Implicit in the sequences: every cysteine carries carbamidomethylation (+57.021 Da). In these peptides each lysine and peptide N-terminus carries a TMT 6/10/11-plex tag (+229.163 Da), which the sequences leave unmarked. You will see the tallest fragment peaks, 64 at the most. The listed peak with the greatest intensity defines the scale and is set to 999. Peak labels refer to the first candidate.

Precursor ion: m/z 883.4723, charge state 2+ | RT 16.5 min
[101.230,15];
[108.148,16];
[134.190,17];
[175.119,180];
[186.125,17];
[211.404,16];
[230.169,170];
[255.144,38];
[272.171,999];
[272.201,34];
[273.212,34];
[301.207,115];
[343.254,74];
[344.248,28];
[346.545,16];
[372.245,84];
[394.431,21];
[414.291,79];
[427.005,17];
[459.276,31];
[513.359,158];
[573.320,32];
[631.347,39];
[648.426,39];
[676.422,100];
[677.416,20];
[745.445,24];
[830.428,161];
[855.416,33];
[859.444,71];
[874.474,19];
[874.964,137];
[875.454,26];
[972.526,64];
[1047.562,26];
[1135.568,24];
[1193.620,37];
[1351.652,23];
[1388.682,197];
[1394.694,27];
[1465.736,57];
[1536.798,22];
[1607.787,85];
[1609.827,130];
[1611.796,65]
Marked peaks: {"175.119": "y1+ +R", "631.347": "y6+", "1193.620": "y11+", "1394.694": "y13+ +SN", "1465.736": "y14+ +A", "301.207": "b1+ +A", "372.245": "b2+ +A", "459.276": "b3+ +S", "573.320": "b4+ +N", "859.444": "b7+ +TGQ", "972.526": "b8+ +L", "273.212": "a1+", "344.248": "a2+", "874.474": "parent-H2O++", "874.964": "parent-NH3++", "230.169": "cleaved tag"}
Best candidate: AASNTGQLYGSVNVR, probability 99%
Molecular formula: C72[13C]4H125N22[15N]O25
Theoretical neutral mass: 1764.9322 Da
Error: -1.2 ppm
Intensity explained: 31%
Backbone bonds with an ion: 8 of 14
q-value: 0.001
Protein's organism: Qipengyuania flava
Neutral mass: 1764.930 Da

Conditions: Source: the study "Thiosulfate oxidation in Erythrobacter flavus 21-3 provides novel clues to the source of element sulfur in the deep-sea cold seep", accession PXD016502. Taxonomy: Qipengyuania flava. Sample details: strain: 21-3; genome: CP032228; material: cells; genotype: wild type; medium: 2216E marine broth in artificial seawater. The proteins had been digested by trypsin. Setup: Q Exactive Plus, HCD.